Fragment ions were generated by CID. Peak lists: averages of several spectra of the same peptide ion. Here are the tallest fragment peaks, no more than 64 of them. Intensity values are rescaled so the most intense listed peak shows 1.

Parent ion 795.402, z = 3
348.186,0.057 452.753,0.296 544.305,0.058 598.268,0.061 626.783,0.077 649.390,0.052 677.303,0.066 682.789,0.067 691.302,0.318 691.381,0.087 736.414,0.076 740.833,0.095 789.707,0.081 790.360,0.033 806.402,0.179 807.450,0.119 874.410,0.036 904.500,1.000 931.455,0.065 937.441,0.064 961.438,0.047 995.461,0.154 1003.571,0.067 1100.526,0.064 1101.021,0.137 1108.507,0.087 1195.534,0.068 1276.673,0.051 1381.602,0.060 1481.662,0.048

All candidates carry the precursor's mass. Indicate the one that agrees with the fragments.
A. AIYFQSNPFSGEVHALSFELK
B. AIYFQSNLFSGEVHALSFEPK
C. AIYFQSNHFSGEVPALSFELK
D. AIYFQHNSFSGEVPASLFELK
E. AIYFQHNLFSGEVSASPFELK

The peptide is AIYFQHNSFSGEVPASLFELK (D).

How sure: confident, 99%
Labelled peaks: 348.186 = b3, 452.753 = y8^2, 598.268 = b10^2, 626.783 = b11^2, 649.390 = y5, 682.789 = b12-NH3^2, 691.302 = b12^2, 736.414 = y6, 740.833 = b13^2, 789.707 = prec-NH3^3, 807.450 = y7, 874.410 = b7, 904.500 = y8, 961.438 = b8, 1003.571 = y9, 1100.526 = y19^2, 1101.021 = y19^2 13C, 1108.507 = b9, 1195.534 = b10, 1276.673 = y12, 1381.602 = b12